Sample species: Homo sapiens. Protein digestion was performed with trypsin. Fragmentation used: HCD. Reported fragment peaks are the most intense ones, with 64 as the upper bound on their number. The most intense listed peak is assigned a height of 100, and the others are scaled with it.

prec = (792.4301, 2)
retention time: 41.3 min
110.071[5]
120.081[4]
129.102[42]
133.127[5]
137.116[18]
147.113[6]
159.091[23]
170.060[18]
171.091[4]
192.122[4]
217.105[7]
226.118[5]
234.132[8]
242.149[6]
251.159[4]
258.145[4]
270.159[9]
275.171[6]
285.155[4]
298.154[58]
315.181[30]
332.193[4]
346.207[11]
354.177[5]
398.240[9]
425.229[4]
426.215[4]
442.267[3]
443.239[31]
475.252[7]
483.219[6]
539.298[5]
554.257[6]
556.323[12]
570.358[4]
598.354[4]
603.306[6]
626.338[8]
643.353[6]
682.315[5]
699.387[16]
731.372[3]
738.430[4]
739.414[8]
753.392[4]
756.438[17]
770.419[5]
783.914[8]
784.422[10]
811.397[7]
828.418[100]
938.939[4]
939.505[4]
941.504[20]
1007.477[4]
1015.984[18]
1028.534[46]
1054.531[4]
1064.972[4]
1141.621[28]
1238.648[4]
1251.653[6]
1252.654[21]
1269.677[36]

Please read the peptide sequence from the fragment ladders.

The precursor is at m/z 792.4301, its charge is 2+, and its neutral mass is 1582.846 Da.

The y ions, taken from the C-terminus, build up from water plus a proton (19.018):
y1 147.113: +128.095 = K
y2 275.171: +128.058 = Q
y3 346.207: +71.036 = A
y4 475.252: +129.045 = E
y5 603.306: +128.054 = Q
y6 731.372: +128.066 = Q
y7 828.418: +97.046 = P
y8 941.504: +113.086 = L/I
y9 1028.534: +87.030 = S
y10 1141.621: +113.087 = L/I
y11 1269.677: +128.056 = Q
Subtracting the last y ion from MH+: 314.18 = a gap (could be K + W, in either order)

Reading the b ions from the N-terminus, with a proton (1.007) as the start:
b2 315.181: +314.174 = a gap (could be K + W, in either order)
b3 443.239: +128.058 = Q
b4 556.323: +113.084 = L/I
b5 643.353: +87.030 = S
b6 756.438: +113.085 = L/I
b? 1238.648: +482.210 = a gap of unknown composition
Remainder from the last b ion to MH+ minus water: 327.19 = a gap of unknown composition

What the steps support is <gap 314.174>QLSLPQQEAQK; they leave the rest open. Leu and Ile weigh the same, so both are written L.

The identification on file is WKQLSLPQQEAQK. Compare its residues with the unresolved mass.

314.174: WK, 314.174 by calculation
The peptide's calculated mass is 1582.847 Da.

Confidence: confident
Peak labels: 828.418 (y7), 298.154 (b2-17), 1028.534 (y9), 129.102 (y1-18), 1269.677 (y11), 443.239 (b3), 315.181 (b2), 1141.621 (y10), 159.091 (imm(W)), 1252.654 (y11-17), 941.504 (y8), 756.438 (b6), 699.387 (y12(2+)), 556.323 (b4), 346.207 (y3), 784.422 (precursor-17(2+) iso1), 739.414 (b6-17), 783.914 (precursor-17(2+)), 475.252 (y4), 811.397 (y7-17), 147.113 (y1), 242.149 (int. QL), 603.306 (y5), 275.171 (y2), 643.353 (b5), 483.219 (int. PQQE), 554.257 (int. PQQEA), 354.177 (int. PQQ), 539.298 (b4-17), 682.315 (int. PQQEAQ), 226.118 (int. PQ), 426.215 (b3-17), 258.145 (y2-17), 738.430 (b6-18), 1238.648 (b10), 425.229 (b3-18), 731.372 (y6), 442.267 (int. QLSL)